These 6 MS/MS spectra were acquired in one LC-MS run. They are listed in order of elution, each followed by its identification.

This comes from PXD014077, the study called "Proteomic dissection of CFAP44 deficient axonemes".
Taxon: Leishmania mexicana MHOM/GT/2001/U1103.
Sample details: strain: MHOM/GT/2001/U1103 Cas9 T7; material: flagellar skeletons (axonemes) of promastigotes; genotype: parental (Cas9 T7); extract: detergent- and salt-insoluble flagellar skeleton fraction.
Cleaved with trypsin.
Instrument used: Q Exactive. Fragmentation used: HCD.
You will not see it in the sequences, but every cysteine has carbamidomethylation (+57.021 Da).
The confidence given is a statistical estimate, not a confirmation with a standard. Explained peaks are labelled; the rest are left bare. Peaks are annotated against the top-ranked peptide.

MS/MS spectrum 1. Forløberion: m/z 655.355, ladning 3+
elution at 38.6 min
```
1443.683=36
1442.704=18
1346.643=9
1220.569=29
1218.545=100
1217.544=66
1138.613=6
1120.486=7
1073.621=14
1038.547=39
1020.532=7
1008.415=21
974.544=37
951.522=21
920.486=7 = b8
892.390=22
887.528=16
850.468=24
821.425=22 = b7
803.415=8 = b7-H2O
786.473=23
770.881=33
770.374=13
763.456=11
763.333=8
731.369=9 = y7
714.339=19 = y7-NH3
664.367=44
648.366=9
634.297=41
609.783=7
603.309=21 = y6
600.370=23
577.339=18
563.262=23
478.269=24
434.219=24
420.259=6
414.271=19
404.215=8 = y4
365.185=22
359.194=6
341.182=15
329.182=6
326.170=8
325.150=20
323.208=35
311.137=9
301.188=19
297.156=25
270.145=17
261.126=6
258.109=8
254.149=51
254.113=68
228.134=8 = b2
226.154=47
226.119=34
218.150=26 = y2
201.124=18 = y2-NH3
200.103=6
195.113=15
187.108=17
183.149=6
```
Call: VQQHQSLVAAAVQAQADAK isolated at M+1
P(correct): 85%
PTMs: none
Organism: Leishmania mexicana

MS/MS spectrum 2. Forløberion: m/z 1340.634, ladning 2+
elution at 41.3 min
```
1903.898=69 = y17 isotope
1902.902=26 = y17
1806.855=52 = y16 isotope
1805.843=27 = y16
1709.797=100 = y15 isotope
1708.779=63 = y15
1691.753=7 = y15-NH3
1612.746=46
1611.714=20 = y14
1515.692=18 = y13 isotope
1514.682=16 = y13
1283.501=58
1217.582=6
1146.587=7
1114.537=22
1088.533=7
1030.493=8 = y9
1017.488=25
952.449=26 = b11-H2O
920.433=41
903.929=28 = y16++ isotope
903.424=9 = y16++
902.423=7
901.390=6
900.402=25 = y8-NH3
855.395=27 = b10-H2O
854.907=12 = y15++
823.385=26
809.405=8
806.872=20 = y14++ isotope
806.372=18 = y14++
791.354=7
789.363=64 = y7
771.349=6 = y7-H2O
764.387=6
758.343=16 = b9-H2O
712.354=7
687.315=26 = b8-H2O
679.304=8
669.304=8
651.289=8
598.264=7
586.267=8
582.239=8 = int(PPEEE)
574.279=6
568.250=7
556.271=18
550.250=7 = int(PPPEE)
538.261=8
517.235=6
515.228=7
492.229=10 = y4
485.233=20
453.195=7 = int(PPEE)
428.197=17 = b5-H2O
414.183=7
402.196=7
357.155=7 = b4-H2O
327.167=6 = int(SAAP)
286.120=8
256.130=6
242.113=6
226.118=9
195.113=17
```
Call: AMATATSAAPPPPPEEELQPAESEEK isolated at M+2
P(correct): 90%
PTMs: none
Organism: Leishmania mexicana

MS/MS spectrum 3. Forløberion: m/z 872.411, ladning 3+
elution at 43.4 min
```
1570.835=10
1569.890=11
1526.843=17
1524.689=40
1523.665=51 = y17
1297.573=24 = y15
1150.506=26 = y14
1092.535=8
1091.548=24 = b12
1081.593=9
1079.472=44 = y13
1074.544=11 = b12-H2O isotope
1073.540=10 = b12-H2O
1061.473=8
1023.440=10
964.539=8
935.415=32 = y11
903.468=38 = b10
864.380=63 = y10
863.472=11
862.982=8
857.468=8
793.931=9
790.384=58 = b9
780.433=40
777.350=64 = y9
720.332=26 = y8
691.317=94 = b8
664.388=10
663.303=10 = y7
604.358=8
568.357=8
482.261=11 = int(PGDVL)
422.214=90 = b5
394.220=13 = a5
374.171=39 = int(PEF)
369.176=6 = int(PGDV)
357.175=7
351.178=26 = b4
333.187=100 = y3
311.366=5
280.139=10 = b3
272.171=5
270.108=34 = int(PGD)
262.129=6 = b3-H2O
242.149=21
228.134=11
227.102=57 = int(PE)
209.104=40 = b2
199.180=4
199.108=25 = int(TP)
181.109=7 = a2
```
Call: HAAAAPGDVLSTPEFAGSASGGGGTDGTR isolated at M+1
P(correct): 99%
PTMs: none
Organism: Leishmania mexicana

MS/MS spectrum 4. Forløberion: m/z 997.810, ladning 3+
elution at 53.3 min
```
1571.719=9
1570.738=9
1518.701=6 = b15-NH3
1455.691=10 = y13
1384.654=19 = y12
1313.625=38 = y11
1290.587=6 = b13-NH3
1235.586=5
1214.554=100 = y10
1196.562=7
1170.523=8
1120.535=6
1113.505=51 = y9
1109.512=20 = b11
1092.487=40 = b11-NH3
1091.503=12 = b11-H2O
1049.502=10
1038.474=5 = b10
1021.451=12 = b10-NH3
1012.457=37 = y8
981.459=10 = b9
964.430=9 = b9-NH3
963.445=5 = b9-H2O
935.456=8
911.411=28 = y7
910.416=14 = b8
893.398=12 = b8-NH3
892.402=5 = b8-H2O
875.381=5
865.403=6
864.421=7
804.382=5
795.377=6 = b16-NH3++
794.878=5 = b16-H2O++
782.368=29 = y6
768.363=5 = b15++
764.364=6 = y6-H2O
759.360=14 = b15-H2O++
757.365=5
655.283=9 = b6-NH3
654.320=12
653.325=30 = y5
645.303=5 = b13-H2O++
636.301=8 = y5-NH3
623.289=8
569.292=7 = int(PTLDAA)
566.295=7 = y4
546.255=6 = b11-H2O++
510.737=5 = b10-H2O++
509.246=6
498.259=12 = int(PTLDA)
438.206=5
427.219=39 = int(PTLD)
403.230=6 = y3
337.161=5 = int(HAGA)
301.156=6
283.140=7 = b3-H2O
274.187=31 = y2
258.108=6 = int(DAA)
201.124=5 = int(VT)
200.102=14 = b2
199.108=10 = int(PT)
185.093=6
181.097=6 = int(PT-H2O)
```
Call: QATWNATHAGAPTLDAAVTTTEESYEVR isolated at M+1
P(correct): 99%
PTMs: none
Organism: Leishmania mexicana

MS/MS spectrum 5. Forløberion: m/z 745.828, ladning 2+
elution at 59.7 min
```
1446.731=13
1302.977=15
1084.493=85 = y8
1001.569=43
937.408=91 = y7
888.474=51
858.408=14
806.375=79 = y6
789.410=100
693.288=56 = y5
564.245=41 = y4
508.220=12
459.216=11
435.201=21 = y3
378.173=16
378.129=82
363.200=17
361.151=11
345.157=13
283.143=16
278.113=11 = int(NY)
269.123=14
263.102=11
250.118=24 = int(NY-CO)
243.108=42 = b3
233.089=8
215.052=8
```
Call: GANYFMLEEMER isolated at M+1
P(correct): 99%
PTMs: none
Organism: Leishmania mexicana

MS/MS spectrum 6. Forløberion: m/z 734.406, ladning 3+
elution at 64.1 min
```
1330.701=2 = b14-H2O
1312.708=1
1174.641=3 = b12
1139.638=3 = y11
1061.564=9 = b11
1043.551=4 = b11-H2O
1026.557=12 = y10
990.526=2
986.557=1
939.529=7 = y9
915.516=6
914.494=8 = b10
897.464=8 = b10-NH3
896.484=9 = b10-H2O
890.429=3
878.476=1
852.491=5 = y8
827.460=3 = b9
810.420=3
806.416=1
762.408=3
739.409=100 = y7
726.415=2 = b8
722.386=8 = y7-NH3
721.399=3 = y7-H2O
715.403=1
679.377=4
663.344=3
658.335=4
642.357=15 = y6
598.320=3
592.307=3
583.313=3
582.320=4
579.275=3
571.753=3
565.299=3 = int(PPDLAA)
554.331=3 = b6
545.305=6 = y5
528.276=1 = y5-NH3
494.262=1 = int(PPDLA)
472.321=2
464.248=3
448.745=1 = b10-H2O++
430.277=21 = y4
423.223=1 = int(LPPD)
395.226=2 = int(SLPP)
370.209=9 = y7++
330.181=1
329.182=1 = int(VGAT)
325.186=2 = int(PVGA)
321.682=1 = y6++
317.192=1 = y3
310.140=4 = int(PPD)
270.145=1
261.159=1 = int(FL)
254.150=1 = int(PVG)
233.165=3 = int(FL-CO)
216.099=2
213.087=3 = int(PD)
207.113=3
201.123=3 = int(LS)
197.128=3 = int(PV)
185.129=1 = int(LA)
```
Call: KTPVGATATSFLSSLPPDLAAR isolated at M+1
P(correct): 99%
PTMs: none
Organism: Leishmania mexicana